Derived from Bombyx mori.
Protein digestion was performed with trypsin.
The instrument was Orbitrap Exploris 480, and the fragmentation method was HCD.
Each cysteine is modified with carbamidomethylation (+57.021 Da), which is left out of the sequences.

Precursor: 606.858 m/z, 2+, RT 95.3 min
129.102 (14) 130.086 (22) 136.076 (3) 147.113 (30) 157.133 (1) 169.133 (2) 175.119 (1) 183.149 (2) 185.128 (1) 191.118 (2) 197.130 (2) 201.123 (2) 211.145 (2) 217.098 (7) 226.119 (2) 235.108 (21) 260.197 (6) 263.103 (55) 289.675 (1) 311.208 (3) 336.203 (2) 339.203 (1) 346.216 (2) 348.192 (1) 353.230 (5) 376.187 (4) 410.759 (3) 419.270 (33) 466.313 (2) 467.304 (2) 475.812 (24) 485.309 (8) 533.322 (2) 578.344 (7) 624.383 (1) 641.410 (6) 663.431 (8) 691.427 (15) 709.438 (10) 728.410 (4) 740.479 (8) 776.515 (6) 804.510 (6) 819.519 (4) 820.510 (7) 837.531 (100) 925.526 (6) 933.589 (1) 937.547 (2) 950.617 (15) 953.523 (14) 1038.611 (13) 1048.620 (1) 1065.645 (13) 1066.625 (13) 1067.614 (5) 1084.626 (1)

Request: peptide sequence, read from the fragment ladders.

Precursor record: m/z 606.858 | charge 2+ | neutral mass 1211.701 Da.

y ladder, starting at 19.018 for water plus a proton, read from the C-terminus:
y1 147.113: +128.095 = K
y2 260.197: +113.084 = L/I
y? 485.309: +225.112 = a gap, perhaps P + Q
y? 641.410: +156.101 = R
y? 740.479: +99.069 = V
y? 837.531: +97.052 = P
y? 950.617: +113.086 = L/I
y? 1065.645: +115.028 = D
End of the y ladder to MH+: 147.06 = F

b ions in order from the N-terminus, measured from a proton (1.007):
b2 263.103: +262.096 = a gap, perhaps D + F, or M + M
b3 376.187: +113.084 = L/I
b? 728.410: +352.223 = an unresolved gap
b? 953.523: +225.113 = a gap, perhaps P + Q
Taking water and the last b ion from MH+ leaves 241.18 = a gap, perhaps K + L/I

Reading, N- to C-terminus: FDLPVR[225.113 Da]LK (unresolved stretches are given as masses). Mass does not tell L from I, so L stands for either.

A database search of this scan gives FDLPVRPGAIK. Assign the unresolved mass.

The gap of 225.113 is PGA, calculated 225.111.
Peptide mass: 1211.703 Da (calculated).

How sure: 0.99
Fragment matches: {"y1-H2O": 129.102, "y1-NH3": 130.086, "y1": 147.113, "AI-CO internal": 157.133, "PV-CO internal": 169.133, "LP-CO internal": 183.149, "AI internal": 185.128, "PV internal": 197.130, "LP internal": 211.145, "PGA internal": 226.119, "a2": 235.108, "y2": 260.197, "b2": 263.103, "PGAI internal": 339.203, "a3": 348.192, "PVR internal": 353.230, "b3": 376.187, "y8-NH3^2+": 410.759, "y8^2+": 419.270, "LPVR internal": 466.313, "y9^2+": 475.812, "y5": 485.309, "y10^2+": 533.322, "PVRPGA internal": 578.344, "y6-NH3": 624.383, "y6": 641.410, "b6": 728.410, "y7": 740.479, "y8-NH3": 820.510, "y8": 837.531, "a9": 925.526, "y9-NH3": 933.589, "y9": 950.617, "b9": 953.523, "y10-NH3": 1048.620, "y10": 1065.645}